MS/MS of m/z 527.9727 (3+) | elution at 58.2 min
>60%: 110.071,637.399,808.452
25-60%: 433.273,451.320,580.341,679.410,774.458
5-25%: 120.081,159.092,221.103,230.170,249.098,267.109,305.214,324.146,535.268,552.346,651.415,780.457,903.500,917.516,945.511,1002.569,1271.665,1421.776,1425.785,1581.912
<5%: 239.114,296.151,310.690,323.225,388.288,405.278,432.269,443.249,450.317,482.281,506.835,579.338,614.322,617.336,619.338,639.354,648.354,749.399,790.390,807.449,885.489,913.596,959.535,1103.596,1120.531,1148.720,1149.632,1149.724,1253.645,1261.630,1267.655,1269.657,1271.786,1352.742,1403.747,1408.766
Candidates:
#1 (+304.21)-QFVEHWK(+304.21) (confidence 0.99)
PTMs: a TMTpro tag on the N-terminus and a TMTpro tag on K7
Precursor error: +0.1 ppm
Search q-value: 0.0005
Stretches of unproven order: none
Ions assigned: [(110.071, "imm H"), (808.452, "b4"), (637.399, "y2"), (451.320, "y1"), (580.341, "b2"), (433.273, "b1"), (679.410, "b3"), (774.458, "y3"), (945.511, "b5"), (120.081, "imm F"), (159.092, "imm W"), (780.457, "a4"), (903.500, "y4"), (651.415, "a3"), (552.346, "a2"), (917.516, "a5"), (305.214, "tag ion"), (267.109, "int EH"), (1581.912, "precursor"), (324.146, "int HW"), (249.098, "int EH-18"), (1002.569, "y5"), (296.151, "int HW-28"), (310.690, "y2-17^2"), (885.489, "y4-18"), (405.278, "a1"), (239.114, "int EH-28"), (443.249, "y4-18^2"), (1149.632, "y6")]

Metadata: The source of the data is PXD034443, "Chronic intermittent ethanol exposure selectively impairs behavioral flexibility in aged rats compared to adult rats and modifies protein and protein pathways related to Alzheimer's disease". Taxon: Rattus norvegicus. Conditions of this sample: material: hippocampus; time: young adult (8 weeks old at start); tmt mix: ethanol gavage and water gavage rats; fraction: 9. Protein digestion was performed with trypsin. Instrument used: Q Exactive HF.